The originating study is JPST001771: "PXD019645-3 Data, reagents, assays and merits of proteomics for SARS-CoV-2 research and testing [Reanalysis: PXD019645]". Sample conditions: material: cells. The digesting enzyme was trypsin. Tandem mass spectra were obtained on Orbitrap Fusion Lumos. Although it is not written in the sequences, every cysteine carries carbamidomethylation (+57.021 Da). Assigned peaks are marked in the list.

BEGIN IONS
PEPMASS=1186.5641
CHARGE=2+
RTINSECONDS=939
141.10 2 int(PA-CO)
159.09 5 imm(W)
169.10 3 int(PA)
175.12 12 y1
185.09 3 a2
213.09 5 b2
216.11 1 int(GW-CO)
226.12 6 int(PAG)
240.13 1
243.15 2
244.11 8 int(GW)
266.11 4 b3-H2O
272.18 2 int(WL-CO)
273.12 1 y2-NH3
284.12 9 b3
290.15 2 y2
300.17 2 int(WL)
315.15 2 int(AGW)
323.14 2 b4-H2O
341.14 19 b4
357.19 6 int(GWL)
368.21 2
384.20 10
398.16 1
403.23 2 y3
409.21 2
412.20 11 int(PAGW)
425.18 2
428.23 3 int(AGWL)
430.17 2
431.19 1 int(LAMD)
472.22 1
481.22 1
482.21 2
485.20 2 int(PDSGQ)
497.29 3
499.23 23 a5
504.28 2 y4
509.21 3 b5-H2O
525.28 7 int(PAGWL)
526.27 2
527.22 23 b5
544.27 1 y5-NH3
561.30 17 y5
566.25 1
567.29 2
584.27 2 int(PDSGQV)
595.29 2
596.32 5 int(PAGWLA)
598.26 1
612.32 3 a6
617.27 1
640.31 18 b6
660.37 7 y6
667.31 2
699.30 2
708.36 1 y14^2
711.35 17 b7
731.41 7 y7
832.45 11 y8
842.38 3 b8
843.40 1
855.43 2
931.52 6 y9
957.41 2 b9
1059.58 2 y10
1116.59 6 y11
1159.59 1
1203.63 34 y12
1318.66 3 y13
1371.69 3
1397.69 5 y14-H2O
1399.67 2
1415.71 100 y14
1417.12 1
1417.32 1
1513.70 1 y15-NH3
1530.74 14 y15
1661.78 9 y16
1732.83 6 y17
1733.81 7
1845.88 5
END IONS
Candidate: DPAGWLAMDPDSGQVTAVGTLDR, confident
Mods: none | Formula: C101H158N28O36S | Theoretical neutral mass: 2371.1114 Da | Precursor mass error: +0.9 ppm | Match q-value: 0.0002 | Precursor neutral mass: 2371.114 Da